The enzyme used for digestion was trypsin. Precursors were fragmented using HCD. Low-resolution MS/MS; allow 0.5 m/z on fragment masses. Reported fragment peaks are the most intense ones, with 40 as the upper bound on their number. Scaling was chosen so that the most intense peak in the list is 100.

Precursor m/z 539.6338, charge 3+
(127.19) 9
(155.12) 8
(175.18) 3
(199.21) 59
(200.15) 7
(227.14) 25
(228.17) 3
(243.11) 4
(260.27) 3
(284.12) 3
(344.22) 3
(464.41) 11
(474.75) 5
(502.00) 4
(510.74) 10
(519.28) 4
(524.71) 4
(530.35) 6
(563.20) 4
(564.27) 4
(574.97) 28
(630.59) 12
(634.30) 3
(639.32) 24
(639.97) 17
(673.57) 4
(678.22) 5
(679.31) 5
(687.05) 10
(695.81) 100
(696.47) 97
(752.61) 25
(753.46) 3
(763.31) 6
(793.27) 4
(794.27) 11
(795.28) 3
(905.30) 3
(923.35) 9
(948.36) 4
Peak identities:
* 175.18 = y1
* 199.21 = a2
* 227.14 = b2
* 260.27 = y4²⁺
* 464.41 = y11³⁺
* 474.75 = y7²⁺
* 519.28 = y4
* 574.97 = y9²⁺
* 630.59 = y10-H2O²⁺ or y10-NH3²⁺
* 634.30 = y5
* 639.32 = y10²⁺
* 687.05 = y11-H2O²⁺
* 695.81 = y11²⁺
* 752.61 = y12²⁺
* 763.31 = y6
* 948.36 = y7
Ranked matches: {"LILETVK(cam)EDSKER": "probable"}
Modified residues: carbamidomethylation on K7
Calculated monoisotopic mass: 1615.8781 Da
Mass error: +0.9 ppm
Share of listed intensity explained: 58%
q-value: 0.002
Neutral mass: 1615.880 Da
Residues whose order the peaks leave open: T5-V6, S10-E12